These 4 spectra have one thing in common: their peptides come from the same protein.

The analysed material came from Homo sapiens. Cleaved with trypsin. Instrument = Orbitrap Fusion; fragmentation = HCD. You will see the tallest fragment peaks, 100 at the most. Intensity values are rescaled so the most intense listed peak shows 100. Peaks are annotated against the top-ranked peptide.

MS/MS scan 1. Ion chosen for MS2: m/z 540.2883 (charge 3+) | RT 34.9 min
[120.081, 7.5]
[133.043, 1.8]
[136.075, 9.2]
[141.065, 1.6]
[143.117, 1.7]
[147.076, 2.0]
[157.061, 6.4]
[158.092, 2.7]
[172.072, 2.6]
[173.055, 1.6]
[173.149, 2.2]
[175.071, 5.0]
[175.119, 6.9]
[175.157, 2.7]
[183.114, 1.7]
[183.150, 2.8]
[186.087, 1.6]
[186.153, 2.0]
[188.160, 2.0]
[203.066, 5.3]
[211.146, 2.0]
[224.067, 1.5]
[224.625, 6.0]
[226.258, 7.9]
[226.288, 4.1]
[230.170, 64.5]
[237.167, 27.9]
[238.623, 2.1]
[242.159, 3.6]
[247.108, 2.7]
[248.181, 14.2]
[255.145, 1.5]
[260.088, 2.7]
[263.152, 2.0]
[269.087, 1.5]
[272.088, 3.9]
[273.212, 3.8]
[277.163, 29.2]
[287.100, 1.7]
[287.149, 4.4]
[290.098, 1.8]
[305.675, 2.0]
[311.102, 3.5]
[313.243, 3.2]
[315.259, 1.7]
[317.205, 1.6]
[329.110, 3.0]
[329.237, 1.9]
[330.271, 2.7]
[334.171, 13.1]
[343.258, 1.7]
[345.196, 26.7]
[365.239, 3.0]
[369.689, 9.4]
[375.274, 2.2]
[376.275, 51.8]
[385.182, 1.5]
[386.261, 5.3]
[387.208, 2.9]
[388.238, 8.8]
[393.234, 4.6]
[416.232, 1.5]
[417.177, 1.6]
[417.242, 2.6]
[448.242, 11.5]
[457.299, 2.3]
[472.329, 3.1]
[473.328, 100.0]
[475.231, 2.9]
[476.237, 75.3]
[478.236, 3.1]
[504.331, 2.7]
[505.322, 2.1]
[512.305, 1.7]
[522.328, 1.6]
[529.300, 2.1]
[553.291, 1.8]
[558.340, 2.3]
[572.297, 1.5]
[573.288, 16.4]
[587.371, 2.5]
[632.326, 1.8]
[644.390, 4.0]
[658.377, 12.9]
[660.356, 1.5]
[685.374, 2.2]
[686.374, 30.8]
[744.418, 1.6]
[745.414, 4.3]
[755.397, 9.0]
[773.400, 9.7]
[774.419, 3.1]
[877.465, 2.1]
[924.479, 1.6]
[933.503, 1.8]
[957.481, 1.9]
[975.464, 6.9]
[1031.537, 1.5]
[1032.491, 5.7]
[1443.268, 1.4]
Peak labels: 376.275 -> y1 | 473.328 -> y2 | 237.167 -> y2++ | 587.371 -> y3 | 644.390 -> y4 | 345.196 -> b1 | 476.237 -> b2 | 573.288 -> b3 | 686.374 -> b4 | 773.400 -> b5 | 975.464 -> b7 | 1032.491 -> b8 | 755.397 -> b5-H2O | 317.205 -> a1 | 448.242 -> a2 | 658.377 -> a4 | 745.414 -> a5 | 147.076 -> internal SS-CO | 157.061 -> internal SS-H2O | 172.072 -> internal GN | 173.055 -> internal DG | 175.071 -> internal SS | 183.150 -> internal PL-CO | 203.066 -> internal SD | 211.146 -> internal PL | 260.088 -> internal SDG | 272.088 -> internal SSD-H2O | 287.100 -> internal DGN | 290.098 -> internal SSD | 230.170 -> whole tag
Shortlist:
1. [+229.1629]-DMPLSSDGNPK[+229.1629] (confidence 99%)

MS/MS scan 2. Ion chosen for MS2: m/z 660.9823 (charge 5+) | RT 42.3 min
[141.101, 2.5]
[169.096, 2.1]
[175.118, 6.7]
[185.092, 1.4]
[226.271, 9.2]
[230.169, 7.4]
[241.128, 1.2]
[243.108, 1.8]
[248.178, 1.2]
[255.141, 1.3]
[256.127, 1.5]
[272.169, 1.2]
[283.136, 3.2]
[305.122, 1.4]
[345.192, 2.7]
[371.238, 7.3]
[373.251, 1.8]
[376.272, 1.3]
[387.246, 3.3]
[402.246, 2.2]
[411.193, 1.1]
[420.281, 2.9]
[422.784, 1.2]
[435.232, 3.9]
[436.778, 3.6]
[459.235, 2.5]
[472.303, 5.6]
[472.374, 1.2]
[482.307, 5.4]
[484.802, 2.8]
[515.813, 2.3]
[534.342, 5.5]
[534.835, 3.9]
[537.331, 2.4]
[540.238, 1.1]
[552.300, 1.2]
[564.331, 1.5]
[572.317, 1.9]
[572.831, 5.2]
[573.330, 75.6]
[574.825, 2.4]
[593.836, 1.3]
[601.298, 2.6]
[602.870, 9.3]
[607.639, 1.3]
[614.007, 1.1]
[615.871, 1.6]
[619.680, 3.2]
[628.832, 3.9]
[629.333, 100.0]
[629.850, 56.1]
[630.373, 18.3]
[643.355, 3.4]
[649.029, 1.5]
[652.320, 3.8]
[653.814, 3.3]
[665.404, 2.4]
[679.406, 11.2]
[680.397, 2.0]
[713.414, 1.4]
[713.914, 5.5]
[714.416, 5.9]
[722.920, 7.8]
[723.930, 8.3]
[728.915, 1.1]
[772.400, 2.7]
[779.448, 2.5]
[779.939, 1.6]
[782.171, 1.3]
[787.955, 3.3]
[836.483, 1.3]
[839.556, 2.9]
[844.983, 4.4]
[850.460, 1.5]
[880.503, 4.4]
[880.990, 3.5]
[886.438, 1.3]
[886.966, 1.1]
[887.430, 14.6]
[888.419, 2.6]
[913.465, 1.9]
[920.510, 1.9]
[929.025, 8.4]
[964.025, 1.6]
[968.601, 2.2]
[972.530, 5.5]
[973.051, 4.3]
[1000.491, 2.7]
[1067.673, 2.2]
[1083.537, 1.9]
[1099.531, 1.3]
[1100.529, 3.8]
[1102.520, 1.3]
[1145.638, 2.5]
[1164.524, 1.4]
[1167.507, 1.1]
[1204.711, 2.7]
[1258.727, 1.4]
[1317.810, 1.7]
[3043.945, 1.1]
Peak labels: 175.118 -> y1 | 272.169 -> y2 | 482.307 -> y4 | 839.556 -> y5 | 420.281 -> y5++ | 968.601 -> y6 | 484.802 -> y6++ | 1067.673 -> y7 | 534.342 -> y7++ | 1204.711 -> y8 | 602.870 -> y8++ | 402.246 -> y8+++ | 1317.810 -> y9 | 723.930 -> y10++ | 787.955 -> y11++ | 844.983 -> y12++ | 880.503 -> y13++ | 929.025 -> y14++ | 619.680 -> y14+++ | 972.530 -> y15++ | 387.246 -> b3++ | 436.778 -> b4++ | 472.303 -> b5++ | 515.813 -> b6++ | 1145.638 -> b7 | 573.330 -> b7++ | 1258.727 -> b8 | 679.406 -> b9++ | 722.920 -> b10++ | 255.141 -> y2-NH3 | 779.448 -> y11-NH3++ | 836.483 -> y12-NH3++ | 920.510 -> y14-NH3++ | 964.025 -> y15-NH3++ | 564.331 -> b7-H2O++ | 713.914 -> b10-H2O++ | 714.416 -> b10-NH3++ | 256.127 -> internal SPA | 283.136 -> internal PAN | 411.193 -> internal PANQ | 540.238 -> internal PANQE | 230.169 -> whole tag
Shortlist:
1. [+229.1629]-K[+229.1629]GEVASDLVSPANQELHVEK[+229.1629]PLPR (confidence 99%)

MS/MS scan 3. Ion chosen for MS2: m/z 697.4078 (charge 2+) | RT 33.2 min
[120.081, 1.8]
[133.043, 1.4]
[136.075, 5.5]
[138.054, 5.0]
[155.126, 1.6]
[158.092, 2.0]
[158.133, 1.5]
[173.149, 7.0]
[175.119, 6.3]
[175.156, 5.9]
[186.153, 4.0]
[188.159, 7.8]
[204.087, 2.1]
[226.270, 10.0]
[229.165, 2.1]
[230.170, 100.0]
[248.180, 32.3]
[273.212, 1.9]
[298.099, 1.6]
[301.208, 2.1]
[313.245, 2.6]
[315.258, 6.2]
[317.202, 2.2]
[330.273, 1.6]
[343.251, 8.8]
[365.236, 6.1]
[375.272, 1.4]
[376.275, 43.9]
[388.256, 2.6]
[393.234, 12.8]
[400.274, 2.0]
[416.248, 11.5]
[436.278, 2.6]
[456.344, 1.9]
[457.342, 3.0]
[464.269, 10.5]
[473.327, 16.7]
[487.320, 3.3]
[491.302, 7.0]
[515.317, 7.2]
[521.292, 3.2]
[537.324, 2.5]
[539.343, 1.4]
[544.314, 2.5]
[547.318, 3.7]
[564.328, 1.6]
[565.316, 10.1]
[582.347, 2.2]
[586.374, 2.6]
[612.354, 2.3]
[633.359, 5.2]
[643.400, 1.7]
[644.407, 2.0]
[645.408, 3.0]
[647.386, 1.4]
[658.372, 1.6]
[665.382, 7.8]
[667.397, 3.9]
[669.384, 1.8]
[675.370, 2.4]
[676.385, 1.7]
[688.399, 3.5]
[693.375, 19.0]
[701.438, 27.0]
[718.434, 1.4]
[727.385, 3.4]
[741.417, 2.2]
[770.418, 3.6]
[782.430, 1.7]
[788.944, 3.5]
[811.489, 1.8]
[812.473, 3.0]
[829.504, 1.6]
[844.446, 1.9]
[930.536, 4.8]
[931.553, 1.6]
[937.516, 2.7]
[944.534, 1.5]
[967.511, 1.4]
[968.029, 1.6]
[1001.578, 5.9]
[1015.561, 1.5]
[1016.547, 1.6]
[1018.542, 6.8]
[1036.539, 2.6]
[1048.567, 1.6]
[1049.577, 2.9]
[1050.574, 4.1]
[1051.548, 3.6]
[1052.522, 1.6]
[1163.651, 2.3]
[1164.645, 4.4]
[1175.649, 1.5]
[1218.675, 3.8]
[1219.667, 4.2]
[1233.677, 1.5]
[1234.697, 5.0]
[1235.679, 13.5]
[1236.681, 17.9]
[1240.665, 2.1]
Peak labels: 376.275 -> y1 | 491.302 -> y2 | 701.438 -> y4 | 829.504 -> y5 | 930.536 -> y6 | 1001.578 -> y7 | 393.234 -> b1 | 464.269 -> b2 | 565.316 -> b3 | 693.375 -> b4 | 1018.542 -> b7 | 586.374 -> y3-H2O | 811.489 -> y5-H2O | 812.473 -> y5-NH3 | 675.370 -> b4-H2O | 365.236 -> a1 | 436.278 -> a2 | 537.324 -> a3 | 665.382 -> a4 | 688.399 -> parent-H2O++ | 136.075 -> immonium Y | 230.170 -> whole tag
Shortlist:
1. [+229.1629]-YATQPLDK[+229.1629] (confidence 99%)

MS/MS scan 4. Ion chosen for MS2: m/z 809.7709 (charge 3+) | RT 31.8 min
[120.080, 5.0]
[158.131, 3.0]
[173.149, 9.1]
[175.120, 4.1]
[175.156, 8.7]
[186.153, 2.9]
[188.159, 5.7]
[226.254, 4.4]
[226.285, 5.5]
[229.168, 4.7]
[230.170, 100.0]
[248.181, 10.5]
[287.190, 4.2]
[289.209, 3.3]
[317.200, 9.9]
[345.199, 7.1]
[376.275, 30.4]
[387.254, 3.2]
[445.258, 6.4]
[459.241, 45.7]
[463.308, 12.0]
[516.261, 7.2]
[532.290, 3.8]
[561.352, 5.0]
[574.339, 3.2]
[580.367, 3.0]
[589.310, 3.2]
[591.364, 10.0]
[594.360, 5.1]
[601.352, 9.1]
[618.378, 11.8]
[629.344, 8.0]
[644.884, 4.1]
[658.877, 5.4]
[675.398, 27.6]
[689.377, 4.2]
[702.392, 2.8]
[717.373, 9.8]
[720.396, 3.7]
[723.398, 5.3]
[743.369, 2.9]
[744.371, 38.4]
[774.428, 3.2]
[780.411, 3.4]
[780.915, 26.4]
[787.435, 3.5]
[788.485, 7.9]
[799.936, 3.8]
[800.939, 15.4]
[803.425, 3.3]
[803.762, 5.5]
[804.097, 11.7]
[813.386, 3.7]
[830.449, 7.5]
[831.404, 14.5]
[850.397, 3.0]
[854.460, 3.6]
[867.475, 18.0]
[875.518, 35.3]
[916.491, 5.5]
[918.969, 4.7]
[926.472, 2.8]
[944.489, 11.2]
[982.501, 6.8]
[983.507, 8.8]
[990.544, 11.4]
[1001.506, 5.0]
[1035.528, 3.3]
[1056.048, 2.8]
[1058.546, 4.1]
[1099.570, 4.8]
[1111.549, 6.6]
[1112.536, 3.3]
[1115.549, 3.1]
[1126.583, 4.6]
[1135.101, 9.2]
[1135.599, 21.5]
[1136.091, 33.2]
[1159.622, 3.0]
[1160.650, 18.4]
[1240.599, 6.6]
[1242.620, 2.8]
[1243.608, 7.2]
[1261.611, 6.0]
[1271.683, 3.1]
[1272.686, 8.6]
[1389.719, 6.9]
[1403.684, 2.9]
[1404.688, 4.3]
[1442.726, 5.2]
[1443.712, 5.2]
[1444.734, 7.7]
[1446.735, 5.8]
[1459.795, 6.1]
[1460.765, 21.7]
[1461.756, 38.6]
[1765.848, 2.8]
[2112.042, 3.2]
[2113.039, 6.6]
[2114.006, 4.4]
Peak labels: 376.275 -> y1 | 463.308 -> y2 | 591.364 -> y3 | 720.396 -> y4 | 867.475 -> y5 | 982.501 -> y6 | 1111.549 -> y7 | 1240.599 -> y8 | 1056.048 -> y14++ | 317.200 -> b1 | 445.258 -> b2 | 532.290 -> b3 | 589.310 -> b4 | 717.373 -> b5 | 830.449 -> b6 | 594.360 -> b7++ | 658.877 -> b8++ | 723.398 -> b9++ | 780.915 -> b10++ | 854.460 -> b11++ | 918.969 -> b12++ | 574.339 -> y3-NH3 | 702.392 -> y4-H2O | 983.507 -> y13-NH3++ | 289.209 -> a1 | 689.377 -> a5 | 803.762 -> parent-H2O+++ | 804.097 -> parent-NH3+++ | 120.080 -> immonium F | 230.170 -> whole tag
Shortlist:
1. [+229.1629]-SQSGQIK[+229.1629]EEDFEQSK[+229.1629] (confidence 99%)

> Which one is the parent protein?
Transcription factor 20 (TCF20, Q9UGU0).